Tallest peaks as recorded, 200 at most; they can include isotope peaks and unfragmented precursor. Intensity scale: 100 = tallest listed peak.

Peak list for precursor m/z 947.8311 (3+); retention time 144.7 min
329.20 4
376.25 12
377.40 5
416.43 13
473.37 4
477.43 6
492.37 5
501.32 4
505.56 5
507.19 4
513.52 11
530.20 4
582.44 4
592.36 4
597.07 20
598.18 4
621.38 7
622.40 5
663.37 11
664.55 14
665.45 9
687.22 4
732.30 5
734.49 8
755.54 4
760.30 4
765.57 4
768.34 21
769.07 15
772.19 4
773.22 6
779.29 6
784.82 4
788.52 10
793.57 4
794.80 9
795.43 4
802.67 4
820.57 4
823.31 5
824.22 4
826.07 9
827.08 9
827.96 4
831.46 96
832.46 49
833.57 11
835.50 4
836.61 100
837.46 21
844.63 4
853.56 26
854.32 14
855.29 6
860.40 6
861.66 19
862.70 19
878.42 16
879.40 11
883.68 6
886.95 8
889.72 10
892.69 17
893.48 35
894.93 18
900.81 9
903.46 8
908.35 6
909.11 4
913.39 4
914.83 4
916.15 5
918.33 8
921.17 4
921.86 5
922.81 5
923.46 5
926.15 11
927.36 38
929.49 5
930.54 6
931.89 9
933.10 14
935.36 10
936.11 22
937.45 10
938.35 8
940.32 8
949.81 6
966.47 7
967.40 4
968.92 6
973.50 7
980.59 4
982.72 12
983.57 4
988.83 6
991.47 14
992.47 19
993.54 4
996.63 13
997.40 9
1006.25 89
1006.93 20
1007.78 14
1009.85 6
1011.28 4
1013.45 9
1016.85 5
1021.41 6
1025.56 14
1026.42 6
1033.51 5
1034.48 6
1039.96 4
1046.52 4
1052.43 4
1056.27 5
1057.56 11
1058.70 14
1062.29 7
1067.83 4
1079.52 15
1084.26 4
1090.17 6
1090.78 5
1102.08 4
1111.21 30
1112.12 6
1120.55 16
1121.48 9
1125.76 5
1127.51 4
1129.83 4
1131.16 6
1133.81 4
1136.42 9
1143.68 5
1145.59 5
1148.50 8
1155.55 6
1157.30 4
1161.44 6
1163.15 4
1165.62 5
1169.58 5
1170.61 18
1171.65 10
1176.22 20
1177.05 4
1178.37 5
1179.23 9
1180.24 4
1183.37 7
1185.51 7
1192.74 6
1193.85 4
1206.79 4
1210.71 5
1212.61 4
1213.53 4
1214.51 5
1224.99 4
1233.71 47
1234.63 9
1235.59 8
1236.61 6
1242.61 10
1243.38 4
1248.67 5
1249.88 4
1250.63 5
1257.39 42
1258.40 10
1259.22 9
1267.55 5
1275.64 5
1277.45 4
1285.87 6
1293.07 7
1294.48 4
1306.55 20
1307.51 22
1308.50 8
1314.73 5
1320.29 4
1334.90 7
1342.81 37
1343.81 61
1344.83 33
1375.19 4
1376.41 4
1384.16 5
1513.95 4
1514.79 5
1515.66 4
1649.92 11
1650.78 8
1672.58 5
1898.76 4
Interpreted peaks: none
Putative IDs: unknown
Observed mass: 2840.471 Da

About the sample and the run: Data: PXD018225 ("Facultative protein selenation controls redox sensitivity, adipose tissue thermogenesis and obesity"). Organism of origin: Mus musculus. Proteolytic enzyme: trypsin. Spectra were acquired by CID fragmentation; the instrument was LTQ Orbitrap Velos. Fragment m/z values are accurate only to about 0.5.